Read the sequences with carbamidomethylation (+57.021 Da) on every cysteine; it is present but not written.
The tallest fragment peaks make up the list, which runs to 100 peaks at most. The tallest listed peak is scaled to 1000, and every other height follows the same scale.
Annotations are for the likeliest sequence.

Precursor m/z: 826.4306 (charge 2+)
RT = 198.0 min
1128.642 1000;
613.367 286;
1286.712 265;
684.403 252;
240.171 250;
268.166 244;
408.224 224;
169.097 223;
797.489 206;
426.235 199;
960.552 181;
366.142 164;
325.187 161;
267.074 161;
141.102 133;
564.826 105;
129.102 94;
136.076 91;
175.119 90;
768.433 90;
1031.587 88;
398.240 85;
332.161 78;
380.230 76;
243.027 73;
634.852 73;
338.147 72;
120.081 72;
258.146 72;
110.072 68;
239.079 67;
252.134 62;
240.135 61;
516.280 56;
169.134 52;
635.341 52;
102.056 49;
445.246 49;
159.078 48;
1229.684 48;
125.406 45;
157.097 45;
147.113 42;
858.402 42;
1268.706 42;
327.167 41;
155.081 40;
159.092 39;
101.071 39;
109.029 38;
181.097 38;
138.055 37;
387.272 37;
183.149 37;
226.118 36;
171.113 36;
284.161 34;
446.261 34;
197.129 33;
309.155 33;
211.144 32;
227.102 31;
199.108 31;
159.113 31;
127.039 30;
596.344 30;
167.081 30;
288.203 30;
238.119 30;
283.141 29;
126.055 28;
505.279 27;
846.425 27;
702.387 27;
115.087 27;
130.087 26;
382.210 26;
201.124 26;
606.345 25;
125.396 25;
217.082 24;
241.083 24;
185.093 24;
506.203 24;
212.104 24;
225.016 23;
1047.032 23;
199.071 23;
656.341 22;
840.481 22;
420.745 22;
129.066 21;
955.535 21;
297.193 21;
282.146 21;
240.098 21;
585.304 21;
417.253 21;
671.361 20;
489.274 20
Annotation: {"175.119": "y_1", "288.203": "y_2", "387.272": "y_3", "613.367": "y_5", "684.403": "y_6", "797.489": "y_7", "960.552": "y_8", "1031.587": "y_9", "1128.642": "y_10", "564.826": "y_10++", "1229.684": "y_11", "1286.712": "y_12", "267.074": "b_2", "366.142": "b_3", "596.344": "y_5-NH3", "606.345": "y_11-H2O++", "1268.706": "y_12-H2O", "634.852": "y_12-H2O++", "635.341": "y_12-NH3++", "169.097": "b_2-H3PO4", "268.166": "b_3-H3PO4", "325.187": "b_4-H3PO4", "426.235": "b_5-H3PO4", "506.203": "b_5-H2O", "239.079": "a_2", "338.147": "a_3", "129.102": "internal-VG-CO", "157.097": "internal-VG", "159.078": "internal-GT", "171.113": "internal-TP-CO", "181.097": "internal-TP-H2O", "199.108": "internal-TP", "227.102": "internal-PE", "240.135": "internal-VGT-H2O", "258.146": "internal-VGT", "327.167": "internal-GTPA", "332.161": "internal-PAY", "445.246": "internal-PAYL", "516.280": "internal-PAYLA", "102.056": "E immonium", "136.076": "Y immonium"}
Candidates:
* S(ph)VVGTPAYLAPEVLR, probability 0.99
Modifications: phosphorylation on S1 | Theoretical neutral mass: 1650.8382 Da | Precursor error: +5.1 ppm | Cleavages seen: 12 of 14 | Measured neutral mass: 1650.847 Da

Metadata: Biological source: Homo sapiens. Sample conditions: health: multiple myeloma; strain: MM.1S; extract: phosphopeptide enrichment (Fe3+-IMAC). Protease for the digest: trypsin. Which instrument and fragmentation? Q Exactive Plus and HCD.